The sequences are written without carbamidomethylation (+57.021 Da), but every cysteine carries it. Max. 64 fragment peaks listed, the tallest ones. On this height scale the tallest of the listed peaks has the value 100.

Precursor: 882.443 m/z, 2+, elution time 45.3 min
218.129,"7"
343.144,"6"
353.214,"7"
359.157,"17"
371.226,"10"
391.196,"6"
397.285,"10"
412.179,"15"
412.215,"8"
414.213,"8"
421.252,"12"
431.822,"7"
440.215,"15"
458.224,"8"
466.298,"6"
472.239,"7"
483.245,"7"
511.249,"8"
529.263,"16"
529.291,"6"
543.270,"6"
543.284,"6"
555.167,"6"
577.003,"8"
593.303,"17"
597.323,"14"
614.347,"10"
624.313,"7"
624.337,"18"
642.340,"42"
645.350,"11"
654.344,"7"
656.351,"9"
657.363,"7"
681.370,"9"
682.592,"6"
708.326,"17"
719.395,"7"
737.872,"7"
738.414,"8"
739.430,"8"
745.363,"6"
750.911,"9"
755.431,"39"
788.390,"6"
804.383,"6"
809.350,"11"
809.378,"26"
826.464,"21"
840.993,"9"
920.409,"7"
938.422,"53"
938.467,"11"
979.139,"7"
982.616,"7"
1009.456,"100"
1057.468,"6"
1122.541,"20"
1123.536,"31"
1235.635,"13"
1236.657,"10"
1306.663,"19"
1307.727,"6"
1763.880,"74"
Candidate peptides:
* VGDSVALLAETDGDFVR (99%)
Modified residues: none
Cleavages seen: 10 of 16
Taxon: Caulobacter vibrioides
Identified fragments: {"b4": 359.16, "int SVAL": 371.23, "y3": 421.25, "b5-H2O": 440.22, "b5": 458.22, "b6-H2O": 511.25, "b6": 529.26, "y5": 593.30, "a7": 614.35, "b7-H2O": 624.34, "b7": 642.34, "y6": 708.33, "y14-H2O 2+": 737.87, "b8": 755.43, "y7": 809.38, "b9": 826.46, "y8-H2O": 920.41, "y8": 938.42, "y9": 1009.46, "y10": 1122.54, "y11": 1235.64, "y12": 1306.66, "precursor": 1763.88}

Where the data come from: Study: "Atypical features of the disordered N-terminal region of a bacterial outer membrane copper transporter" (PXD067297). The sample analysed here came from Caulobacter vibrioides NA1000. Sample details: strain: NA1000; medium: PYE. Protease used: trypsin. Instrument for these spectra: timsTOF Pro.